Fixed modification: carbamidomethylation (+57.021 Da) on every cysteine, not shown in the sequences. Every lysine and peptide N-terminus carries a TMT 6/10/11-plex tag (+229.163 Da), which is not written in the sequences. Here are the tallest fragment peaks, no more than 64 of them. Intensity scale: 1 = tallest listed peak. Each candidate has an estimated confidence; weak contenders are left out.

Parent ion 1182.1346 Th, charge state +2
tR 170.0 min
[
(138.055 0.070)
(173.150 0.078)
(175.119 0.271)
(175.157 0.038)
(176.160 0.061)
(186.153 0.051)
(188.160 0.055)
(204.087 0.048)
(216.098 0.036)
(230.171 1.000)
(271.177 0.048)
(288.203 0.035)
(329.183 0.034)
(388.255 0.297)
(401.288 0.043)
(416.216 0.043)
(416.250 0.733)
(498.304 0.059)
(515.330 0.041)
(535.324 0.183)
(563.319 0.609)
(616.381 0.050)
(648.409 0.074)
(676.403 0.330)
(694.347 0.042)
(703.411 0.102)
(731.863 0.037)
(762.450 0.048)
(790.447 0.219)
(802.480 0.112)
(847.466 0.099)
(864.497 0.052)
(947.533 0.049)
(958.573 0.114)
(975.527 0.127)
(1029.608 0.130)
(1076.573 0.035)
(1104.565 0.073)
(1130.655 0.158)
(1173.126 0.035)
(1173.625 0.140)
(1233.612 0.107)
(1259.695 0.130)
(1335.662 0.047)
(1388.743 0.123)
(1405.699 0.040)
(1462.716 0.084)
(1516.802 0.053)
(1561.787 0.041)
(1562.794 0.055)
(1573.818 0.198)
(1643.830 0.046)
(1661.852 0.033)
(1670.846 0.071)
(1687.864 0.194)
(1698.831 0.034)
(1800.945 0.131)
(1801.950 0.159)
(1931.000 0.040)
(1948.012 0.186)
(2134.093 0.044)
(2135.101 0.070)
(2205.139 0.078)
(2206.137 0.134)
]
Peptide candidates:
  WFLNGQEETAGVVSTNLIR 0.99
Calculated mass: 2362.2484 Da | Mass error: +2.6 ppm | Bonds covered: 18 of 18 | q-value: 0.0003 | Protein's organism: Homo sapiens | Neutral mass: 2362.255 Da | Order not fixed by the main ion series: none
Peak labels: 230.171 is cleaved tag | 416.250 is b1 | 563.319 is b2 | 676.403 is b3 | 388.255 is a1 | 175.119 is y1 | 790.447 is b4 | 1573.818 is y15 | 1687.864 is y16 | 1948.012 is y18 | 535.324 is a2 | 1801.950 is y17 isotope | 1130.655 is y11 | 1173.625 is parent-NH3^2 | 1800.945 is y17 | 1259.695 is y12 | 1029.608 is y10 | 975.527 is b6 | 1388.743 is y13 | 958.573 is y9 | 802.480 is y7 | 1233.612 is b8 | 703.411 is y6 | 847.466 is b5 | 1462.716 is b11 | 648.409 is a3 | 1104.565 is b7 | 1670.846 is y16-NH3 | 498.304 is y4-NH3 | 1562.794 is b12 isotope | 1516.802 is y14 | 616.381 is y5 | 947.533 is a6 | 271.177 is y2-NH3 | 762.450 is a4 | 1643.830 is b13-NH3 | 416.216 is internal STNL | 401.288 is y3 | 1561.787 is b12 | 515.330 is y4 | 1405.699 is b10 | 1931.000 is y18-NH3 | 216.098 is internal TN | 288.203 is y2 | 1076.573 is a7 | 1173.126 is parent-H2O^2 | 329.183 is internal TNL

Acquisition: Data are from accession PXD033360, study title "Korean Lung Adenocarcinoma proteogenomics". Sample from Homo sapiens. Sample details: material: lung tissue; clinical group: never-smoker lung adenocarcinoma without EGFR or ALK alteration; extract: tryptic peptides, high-pH reversed-phase fraction, global proteome; fraction: 14. Proteins were cut into peptides with trypsin. Tandem mass spectra were obtained on Q Exactive by means of HCD fragmentation.